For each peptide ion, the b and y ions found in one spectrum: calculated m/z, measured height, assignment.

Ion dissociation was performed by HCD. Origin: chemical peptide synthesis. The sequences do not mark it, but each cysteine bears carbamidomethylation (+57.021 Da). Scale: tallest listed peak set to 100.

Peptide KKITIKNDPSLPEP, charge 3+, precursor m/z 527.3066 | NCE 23
941.5778:2.1% <b8>;
732.9247:100.0% <b13++>;
726.4089:0.8% <y13++>;
668.4034:5.6% <b12++>;
639.3348:1.0% <y6>;
619.8770:48.2% <b11++>;
584.4130:1.8% <b5>;
563.3350:1.9% <b10++>;
471.2926:2.2% <b8++>;
342.1660:11.3% <y3>;
257.1972:1.3% <b2>;
245.1132:1.7% <y2>;
129.1022:5.5% <b2++>;
116.0706:44.8% <y1>

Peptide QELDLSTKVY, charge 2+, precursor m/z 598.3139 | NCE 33
1067.5619:5.9% <y9>;
1014.5466:3.4% <b9>;
938.5193:26.6% <y8>;
915.4782:3.2% <b8>;
825.4352:39.4% <y7>;
787.3832:8.9% <b7>;
710.4083:36.4% <y6>;
686.3356:3.9% <b6>;
599.3035:10.3% <b5>;
597.3243:70.2% <y5>;
510.2922:35.2% <y4>;
507.7769:8.4% <b9++>;
486.2195:20.7% <b4>;
458.2427:2.5% <b8++>;
409.2445:53.9% <y3>;
371.1925:31.1% <b3>;
355.7078:1.5% <y6++>;
281.1496:69.3% <y2>;
258.1085:98.1% <b2>;
182.0812:100.0% <y1>

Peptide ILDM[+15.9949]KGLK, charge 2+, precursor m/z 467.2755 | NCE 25
820.4597:49.3% <y7>;
787.4382:8.7% <b7>;
707.3756:100.0% <y6>;
674.3542:2.3% <b6>;
592.3487:10.8% <y5>;
410.7335:45.3% <y7++>;
354.1915:8.7% <y6++>;
342.2024:5.4% <b3>;
317.2183:6.7% <y3>;
296.6780:2.3% <y5++>;
227.1754:29.0% <b2>;
147.1128:12.5% <y1>

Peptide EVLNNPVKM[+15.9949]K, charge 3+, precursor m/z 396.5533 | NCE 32
846.4502:9.9% <y7>;
732.4073:23.4% <y6>;
618.3643:100.0% <y5>;
521.3116:13.2% <y4>;
480.2708:40.1% <y8++>;
423.7287:47.2% <y7++>;
422.2432:33.3% <y3>;
366.7073:25.6% <y6++>;
309.6858:33.5% <y5++>;
294.1482:33.3% <y2>;
229.1183:3.7% <b2>;
147.1128:22.0% <y1>

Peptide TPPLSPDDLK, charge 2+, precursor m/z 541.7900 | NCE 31
884.4724:100.0% <y8>;
787.4196:7.2% <y7>;
674.3356:22.9% <y6>;
587.3035:13.2% <y5>;
496.2766:3.5% <b5>;
491.2662:77.6% <y9++>;
490.2508:3.5% <y4>;
442.7398:28.6% <y8++>;
409.2445:3.2% <b4>;
296.1605:5.7% <b3>;
260.1969:26.6% <y2>;
199.1077:44.9% <b2>;
147.1128:25.8% <y1>

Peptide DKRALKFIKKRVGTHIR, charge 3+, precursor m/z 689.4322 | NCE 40
972.5989:6.2% <b8>;
946.5889:7.6% <b16++>;
890.0469:12.4% <b15++>;
859.5148:7.1% <b7>;
834.0332:31.9% <y14++>;
798.5146:11.7% <y13++>;
742.4828:10.1% <b12++>;
741.9726:14.6% <y12++>;
712.4464:12.6% <b6>;
682.3995:28.2% <y6>;
677.9251:15.3% <y11++>;
604.3909:5.0% <y10++>;
584.3515:19.3% <b5>;
583.3311:21.6% <y5>;
526.3096:5.1% <y4>;
486.8031:4.0% <b8++>;
483.8014:8.8% <y8++>;
425.2619:4.5% <y3>;
400.2303:6.1% <b3>;
356.7269:4.5% <b6++>;
288.2030:8.3% <y2>;
244.1292:5.0% <b2>;
175.1190:100.0% <y1>

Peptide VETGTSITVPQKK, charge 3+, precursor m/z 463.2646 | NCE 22
900.5513:2.1% <y8>;
700.4352:7.7% <y6>;
644.8590:32.8% <y12++>;
580.3377:100.0% <y11++>;
529.8138:9.6% <y10++>;
501.3031:4.8% <y9++>;
500.3191:14.1% <y4>;
350.7213:1.6% <y6++>;
330.1660:1.5% <b3>;
250.6632:3.6% <y4++>;
229.1183:29.8% <b2>;
147.1128:4.3% <y1>

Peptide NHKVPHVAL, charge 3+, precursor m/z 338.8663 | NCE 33
713.3842:7.5% <b6>;
576.3253:1.9% <b5>;
536.3191:4.6% <y5>;
479.2725:23.5% <b4>;
442.2485:2.6% <b8++>;
439.2664:3.7% <y4>;
406.7299:11.2% <b7++>;
380.2041:12.3% <b3>;
357.1957:86.7% <b6++>;
288.6663:1.6% <b5++>;
252.1091:100.0% <b2>;
203.1390:12.0% <y2>;
132.1019:78.1% <y1>

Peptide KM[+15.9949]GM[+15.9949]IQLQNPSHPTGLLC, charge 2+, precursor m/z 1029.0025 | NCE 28
1397.6664:23.4% <b12>;
1336.6678:24.6% <y12>;
1223.5837:11.4% <y11>;
1095.5251:26.9% <y10>;
1076.5227:23.0% <b9>;
981.4822:55.2% <y9>;
962.4798:8.1% <b8>;
939.9819:47.0% <b17++>;
883.4398:34.7% <b16++>;
826.8978:11.8% <b15++>;
798.3871:10.1% <b14++>;
797.3975:16.7% <y7>;
660.3385:100.0% <y6>;
292.1326:14.9% <y2>;
276.1376:9.4% <b2>;
179.0485:24.9% <y1>

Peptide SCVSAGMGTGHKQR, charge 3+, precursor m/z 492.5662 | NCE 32
1042.5211:4.1% <y10>;
971.4839:9.4% <y9>;
914.4625:4.8% <y8>;
783.4220:25.6% <y7>;
726.4006:6.2% <y6>;
694.8297:3.4% <y13++>;
651.2899:1.5% <b13++>;
625.3528:12.8% <y5>;
614.8144:71.0% <y12++>;
568.3314:5.1% <y4>;
565.2802:100.0% <y11++>;
521.7642:28.8% <y10++>;
486.2456:35.7% <y9++>;
457.7349:7.2% <y8++>;
431.2725:7.9% <y3>;
392.2146:9.6% <y7++>;
347.1384:6.4% <b3>;
303.1775:9.5% <y2>;
248.0699:44.4% <b2>;
175.1190:8.3% <y1>

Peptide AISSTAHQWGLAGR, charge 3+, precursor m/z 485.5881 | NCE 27
1039.4956:0.6% <b10>;
995.5170:1.2% <y9>;
924.4799:3.9% <y8>;
796.3948:0.2% <b8>;
787.4210:7.5% <y7>;
692.3600:2.7% <y13++>;
659.3624:8.5% <y6>;
640.8228:1.3% <b13++>;
635.8180:100.0% <y12++>;
592.3020:9.8% <y11++>;
548.7859:5.6% <y10++>;
498.2621:4.0% <y9++>;
473.2831:5.6% <y5>;
462.7436:8.3% <y8++>;
460.2402:0.2% <b5>;
416.2616:1.1% <y4>;
394.2141:0.3% <y7++>;
303.1775:2.4% <y3>;
272.1605:1.2% <b3>;
232.1404:1.5% <y2>;
185.1284:11.2% <b2>;
175.1190:1.3% <y1>

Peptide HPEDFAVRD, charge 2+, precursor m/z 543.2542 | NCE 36
948.4421:100.0% <y8>;
851.3893:53.7% <y7>;
722.3468:44.5% <y6>;
607.3198:56.5% <y5>;
476.7354:20.5% <b8++>;
474.7247:16.8% <y8++>;
460.2514:10.0% <y4>;
235.1190:35.7% <b2>;
134.0448:9.9% <y1>

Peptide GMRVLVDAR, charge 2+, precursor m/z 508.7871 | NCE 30
842.4553:2.9% <b8>;
771.4182:82.1% <b7>;
672.4039:5.2% <y6>;
656.3912:2.9% <b6>;
573.3355:5.1% <y5>;
557.3228:1.0% <b5>;
480.2764:0.6% <y8++>;
460.2514:0.7% <y4>;
444.2387:1.1% <b4>;
361.1830:1.0% <y3>;
345.1703:4.5% <b3>;
246.1561:100.0% <y2>;
189.0692:0.8% <b2>;
175.1190:12.3% <y1>

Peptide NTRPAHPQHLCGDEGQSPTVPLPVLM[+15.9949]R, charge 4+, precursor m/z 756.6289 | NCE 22
1225.6973:1.3% <y11>;
1197.0743:1.4% <b22++>;
1138.6653:5.8% <y10>;
1092.0060:14.1% <b20++>;
1042.4718:6.3% <b19++>;
1041.6125:1.7% <y9>;
943.4216:28.6% <b17++>;
940.5648:2.9% <y8>;
902.4591:0.7% <b8>;
899.9055:19.7% <b16++>;
841.4964:100.0% <y7>;
835.8762:3.4% <b15++>;
807.3655:2.9% <b14++>;
798.3854:1.0% <b22+++>;
760.6907:2.7% <b21+++>;
750.7050:1.1% <y20+++>;
744.4437:1.9% <y6>;
742.8442:3.3% <b13++>;
728.3397:9.2% <b20+++>;
695.3170:23.4% <b19+++>;
685.3307:0.5% <b12++>;
677.3478:3.9% <b6>;
661.6344:4.2% <b18+++>;
656.8200:1.1% <b11++>;
631.3596:26.1% <y5>;
629.2834:28.7% <b17+++>;
613.3523:6.0% <y11++>;
600.2728:11.6% <b16+++>;
576.8047:0.8% <b10++>;
569.8363:23.4% <y10++>;
557.5866:0.9% <b15+++>;
540.2889:0.3% <b5>;
538.5794:1.2% <b14+++>;
534.3068:0.7% <y4>;
520.2626:0.4% <b9++>;
470.7860:5.8% <y8++>;
451.7332:0.4% <b8++>;
435.2384:1.7% <y3>;
421.2519:36.1% <y7++>;
372.7255:0.7% <y6++>;
372.1990:0.6% <b3>;
322.1544:0.7% <y2>;
316.1834:12.0% <y5++>;
175.1190:0.9% <y1>